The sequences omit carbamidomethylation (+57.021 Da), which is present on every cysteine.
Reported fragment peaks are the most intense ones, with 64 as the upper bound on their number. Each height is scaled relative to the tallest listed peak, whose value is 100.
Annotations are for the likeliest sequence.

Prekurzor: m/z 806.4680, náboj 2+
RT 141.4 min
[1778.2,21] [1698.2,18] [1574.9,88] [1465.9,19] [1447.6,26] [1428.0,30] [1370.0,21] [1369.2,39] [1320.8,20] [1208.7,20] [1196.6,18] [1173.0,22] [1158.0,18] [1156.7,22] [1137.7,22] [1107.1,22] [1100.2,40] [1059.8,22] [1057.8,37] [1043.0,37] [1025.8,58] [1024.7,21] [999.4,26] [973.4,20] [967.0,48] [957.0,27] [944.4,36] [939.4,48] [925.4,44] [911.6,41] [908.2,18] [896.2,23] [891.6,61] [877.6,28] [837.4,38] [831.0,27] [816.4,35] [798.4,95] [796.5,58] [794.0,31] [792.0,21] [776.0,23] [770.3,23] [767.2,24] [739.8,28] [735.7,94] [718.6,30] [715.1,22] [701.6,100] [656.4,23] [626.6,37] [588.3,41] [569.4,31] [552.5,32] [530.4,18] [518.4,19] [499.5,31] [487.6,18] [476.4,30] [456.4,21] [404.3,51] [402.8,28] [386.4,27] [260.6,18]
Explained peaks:
| m/z | ion |
|---|---|
| 404.3 | y3 |
| 588.3 | y5 |
| 701.6 | y6 |
| 816.4 | y7 |
| 1043.0 | y9 |
| 1428.0 | y12 |
| 796.5 | b7 |
| 911.6 | b8 |
| 1024.7 | b9 |
| 1137.7 | b10 |
| 569.4 | b10²⁺ |
| 1208.7 | b11 |
| 1465.9 | b13 |
| 386.4 | y3-H2O |
| 552.5 | b5-H2O |
| 456.4 | b8²⁺ or y8-H2O²⁺ |
| 798.4 | p-NH3²⁺ |
ID: ALKQELLDILACPK
Match confidence: 0.99
Formula: C72H126N18O21S
Theoretical neutral mass: 1610.9066 Da
Error: +9.2 ppm
Intensity explained: 32%
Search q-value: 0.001
Species: Desulfonema limicola
Stretches of unproven order: A1-L2, K3-E5, C12-P13

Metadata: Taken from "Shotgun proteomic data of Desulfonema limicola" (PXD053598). The specimen is from Desulfonema limicola str. Jadebusen. Conditions of this sample: strain: Jadebusen; material: cells; extract: whole-cell urea/thiourea lysate, tryptic in-solution digest (shotgun). Proteins were digested with trypsin. The instrument used was Bruker Daltonics amaZon series. Fragments were measured at unit resolution, so match them within 0.5 m/z.